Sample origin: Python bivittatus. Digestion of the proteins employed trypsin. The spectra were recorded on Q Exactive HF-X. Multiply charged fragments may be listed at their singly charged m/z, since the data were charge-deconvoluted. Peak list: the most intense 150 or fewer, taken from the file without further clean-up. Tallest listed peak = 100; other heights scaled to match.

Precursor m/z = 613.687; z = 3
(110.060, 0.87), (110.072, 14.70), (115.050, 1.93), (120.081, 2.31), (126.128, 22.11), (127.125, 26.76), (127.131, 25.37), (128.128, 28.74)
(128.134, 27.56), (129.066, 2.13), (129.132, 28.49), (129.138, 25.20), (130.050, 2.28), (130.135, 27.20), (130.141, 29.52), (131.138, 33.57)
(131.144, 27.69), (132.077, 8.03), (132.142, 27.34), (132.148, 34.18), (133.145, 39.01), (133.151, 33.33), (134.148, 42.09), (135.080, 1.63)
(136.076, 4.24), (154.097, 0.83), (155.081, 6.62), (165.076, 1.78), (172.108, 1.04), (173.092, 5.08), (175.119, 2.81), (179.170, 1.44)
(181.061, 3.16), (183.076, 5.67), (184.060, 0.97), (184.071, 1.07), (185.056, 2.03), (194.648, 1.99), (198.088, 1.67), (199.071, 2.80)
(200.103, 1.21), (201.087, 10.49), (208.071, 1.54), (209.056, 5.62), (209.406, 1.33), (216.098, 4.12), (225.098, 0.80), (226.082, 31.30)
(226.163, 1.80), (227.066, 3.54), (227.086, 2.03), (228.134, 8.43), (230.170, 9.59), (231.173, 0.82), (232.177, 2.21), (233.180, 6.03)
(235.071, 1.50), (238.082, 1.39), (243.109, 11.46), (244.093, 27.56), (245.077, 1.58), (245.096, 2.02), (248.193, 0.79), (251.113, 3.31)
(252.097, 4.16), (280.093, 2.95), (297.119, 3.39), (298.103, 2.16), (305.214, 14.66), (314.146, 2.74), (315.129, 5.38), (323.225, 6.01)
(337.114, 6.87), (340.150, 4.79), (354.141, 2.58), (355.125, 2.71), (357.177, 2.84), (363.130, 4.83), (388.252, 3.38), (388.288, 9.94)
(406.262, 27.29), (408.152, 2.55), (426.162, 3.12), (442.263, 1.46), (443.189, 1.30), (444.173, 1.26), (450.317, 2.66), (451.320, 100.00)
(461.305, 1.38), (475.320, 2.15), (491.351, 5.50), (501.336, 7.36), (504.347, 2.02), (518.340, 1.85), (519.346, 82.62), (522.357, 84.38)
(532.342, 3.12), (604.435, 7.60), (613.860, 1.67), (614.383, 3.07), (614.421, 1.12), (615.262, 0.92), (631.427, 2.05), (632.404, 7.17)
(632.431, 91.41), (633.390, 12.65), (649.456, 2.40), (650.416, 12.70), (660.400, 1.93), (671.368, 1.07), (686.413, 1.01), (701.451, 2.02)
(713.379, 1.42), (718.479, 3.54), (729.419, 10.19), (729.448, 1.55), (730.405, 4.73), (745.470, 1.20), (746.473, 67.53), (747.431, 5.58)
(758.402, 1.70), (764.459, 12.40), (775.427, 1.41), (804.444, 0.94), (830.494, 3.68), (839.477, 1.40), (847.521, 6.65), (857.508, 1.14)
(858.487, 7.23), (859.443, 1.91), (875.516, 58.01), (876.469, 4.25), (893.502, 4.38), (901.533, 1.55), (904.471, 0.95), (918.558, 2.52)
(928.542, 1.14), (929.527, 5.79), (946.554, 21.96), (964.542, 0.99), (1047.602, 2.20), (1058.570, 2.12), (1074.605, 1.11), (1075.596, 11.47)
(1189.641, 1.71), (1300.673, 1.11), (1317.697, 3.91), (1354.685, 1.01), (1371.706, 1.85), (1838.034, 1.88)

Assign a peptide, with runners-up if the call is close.
(tmtpro)-TLLNEAENQAK(tmtpro) (0.99)

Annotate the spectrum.
reporter ion (126.128), reporter ion (127.125), reporter ion (127.131), reporter ion (128.128), reporter ion (128.134), reporter ion (129.132), reporter ion (129.138), reporter ion (130.135), reporter ion (130.141), reporter ion (131.138), reporter ion (131.144), reporter ion (132.142), reporter ion (132.148), reporter ion (133.145), reporter ion (133.151), reporter ion (134.148), internal QA-CO (172.108), internal EA-CO (173.092), internal EA-H2O (183.076), internal QA (200.103), internal EA (201.087), internal NE-CO (216.098), internal NE-H2O (226.082), y_1²⁺ (226.163), internal NE-H2O+i (227.086), internal LN (228.134), internal NQ (243.109), internal NE (244.093), internal NE+i (245.096), internal NEA-H2O (297.119), whole tag (305.214), internal NQA (314.146), internal NEA (315.129), internal LNE (357.177), b_1 (406.262), internal AENQ (443.189), internal NEAE (444.173), y_1 (451.320), a_2 (491.351), b_2-H2O (501.336), y_2-H2O (504.347), b_2 (519.346), y_2 (522.357), a_3 (604.435), y_3-H2O (632.404), b_3 (632.431), y_3-NH3 (633.390), y_3 (650.416), a_4 (718.479), b_4-NH3 (729.448), b_4 (746.473), y_4-NH3 (747.431), y_4 (764.459), a_5 (847.521), b_5-H2O (857.508), b_5-NH3 (858.487), b_5 (875.516), y_5-NH3 (876.469), y_5 (893.502), a_6 (918.558), b_6-H2O (928.542), b_6-NH3 (929.527), b_6 (946.554), y_6 (964.542), a_7 (1047.602), b_7-NH3 (1058.570), b_7 (1075.596), b_8 (1189.641), b_9-NH3 (1300.673), b_9 (1317.697), b_10-NH3 (1371.706)